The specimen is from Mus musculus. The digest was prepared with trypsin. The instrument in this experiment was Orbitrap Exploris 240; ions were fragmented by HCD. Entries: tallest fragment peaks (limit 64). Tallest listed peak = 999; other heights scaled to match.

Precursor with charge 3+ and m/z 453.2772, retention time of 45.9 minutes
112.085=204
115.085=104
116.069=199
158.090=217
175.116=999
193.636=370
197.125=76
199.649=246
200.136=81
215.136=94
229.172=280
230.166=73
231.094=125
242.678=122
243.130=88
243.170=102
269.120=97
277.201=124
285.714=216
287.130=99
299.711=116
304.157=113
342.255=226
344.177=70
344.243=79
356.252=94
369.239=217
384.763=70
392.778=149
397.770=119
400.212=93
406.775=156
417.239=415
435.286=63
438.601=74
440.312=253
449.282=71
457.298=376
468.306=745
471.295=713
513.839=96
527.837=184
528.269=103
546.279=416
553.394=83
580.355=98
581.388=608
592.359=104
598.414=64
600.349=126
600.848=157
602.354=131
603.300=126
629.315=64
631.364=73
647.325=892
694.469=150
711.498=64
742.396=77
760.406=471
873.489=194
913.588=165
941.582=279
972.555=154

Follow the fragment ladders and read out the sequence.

Precursor m/z 453.2772 at 3+ works out to 1356.810 Da neutral mass.

Take water plus a proton (19.018) as the start and read the y series from the C-terminus:
y1 175.116: +156.098 = R
y2 304.157: +129.041 = E
y3 417.239: +113.082 = L/I
y4 546.279: +129.040 = E
y5 647.325: +101.046 = T
y6 760.406: +113.081 = L/I
y7 873.489: +113.083 = L/I
y8 972.555: +99.066 = V
MH+ exceeds the last y ion by 385.26, corresponding to R with the terminal +229.16

b-ion ladder, read starting at the N-terminus, from a single proton (1.007):
b ion 598.414: +597.407 = unidentified residues
b ion 711.498: +113.084 = L/I
b ion 941.582: +230.084 = possibly E + T
Gap between the last b ion and the whole peptide (MH+, less water): 398.22 = unidentified residues

Calculated mass 1356.829 Da; matched peptide [+229.1629]-RVILTELER. The ladders do not distinguish L from I.

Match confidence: 99%
Peaks accounted for: 112.085 (immonium R-NH3); 158.090 (y1-NH3); 175.116 (y1); 193.636 (b1²⁺); 197.125 (internal LT-H2O); 215.136 (internal LT); 230.166 (intact tag); 231.094 (internal TE); 243.130 (internal EL); 243.170 (b2²⁺); 287.130 (y2-NH3); 299.711 (b3²⁺); 304.157 (y2); 344.177 (internal LTE); 356.252 (b4²⁺); 397.770 (b5-H2O²⁺); 400.212 (y3-NH3); 406.775 (b5²⁺); 417.239 (y3); 468.306 (b2-NH3); 471.295 (b6²⁺); 527.837 (b7²⁺); 528.269 (y4-H2O); 546.279 (y4); 581.388 (b3-NH3); 592.359 (b8²⁺); 598.414 (b3); 629.315 (y5-H2O); 647.325 (y5); 694.469 (b4-NH3); 711.498 (b4); 742.396 (y6-H2O); 760.406 (y6); 873.489 (y7); 913.588 (a6); 941.582 (b6); 972.555 (y8)